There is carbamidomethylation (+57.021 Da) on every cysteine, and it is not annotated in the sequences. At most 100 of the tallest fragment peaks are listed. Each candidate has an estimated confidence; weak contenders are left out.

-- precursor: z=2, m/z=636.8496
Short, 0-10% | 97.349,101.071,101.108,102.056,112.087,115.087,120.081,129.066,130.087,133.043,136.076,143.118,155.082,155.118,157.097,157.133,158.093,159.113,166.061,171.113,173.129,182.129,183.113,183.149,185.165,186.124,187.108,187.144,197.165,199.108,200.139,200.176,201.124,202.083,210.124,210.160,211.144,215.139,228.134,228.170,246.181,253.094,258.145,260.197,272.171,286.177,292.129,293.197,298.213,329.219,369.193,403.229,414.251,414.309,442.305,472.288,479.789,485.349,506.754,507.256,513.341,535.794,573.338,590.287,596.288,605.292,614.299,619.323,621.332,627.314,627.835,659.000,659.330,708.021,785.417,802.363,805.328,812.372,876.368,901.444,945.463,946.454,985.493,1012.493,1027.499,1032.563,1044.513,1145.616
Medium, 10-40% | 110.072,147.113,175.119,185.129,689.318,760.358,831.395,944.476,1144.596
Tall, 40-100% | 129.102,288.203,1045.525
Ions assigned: 101.108 -> a1, 112.087 -> immonium R-NH3, 158.093 -> y1-NH3, 175.119 -> y1, 200.176 -> a2, 210.160 -> b2-H2O, 211.144 -> b2-NH3, 228.170 -> b2, 286.177 -> internal TIA, 288.203 -> y2, 329.219 -> b3, 403.229 -> y3, 414.309 -> a4, 442.305 -> b4, 513.341 -> b5, 689.318 -> y6, 760.358 -> y7, 831.395 -> y8, 944.476 -> y9, 985.493 -> b10, 1045.525 -> y10, 1144.596 -> y11
Best match: KVTIAAGNDDLR
Posterior probability: 99%
Elemental formula: C53H93N17O19 | Calculated monoisotopic mass: 1271.6834 Da | Backbone bonds with an ion: 9 of 11 | Observed mass: 1271.685 Da | Order not shown by the fragments: G7-D9

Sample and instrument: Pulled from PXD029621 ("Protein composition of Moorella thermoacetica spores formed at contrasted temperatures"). The specimen is from Moorella thermoacetica ATCC 39073. Conditions of this sample: strain: ATCC 39073; material: spores; treatment: sporulation at 55 °C; medium: meat liver agar; extract: total spore protein extract. For digestion, trypsin was used. Spectra were recorded on Exactive Plus using HCD fragmentation.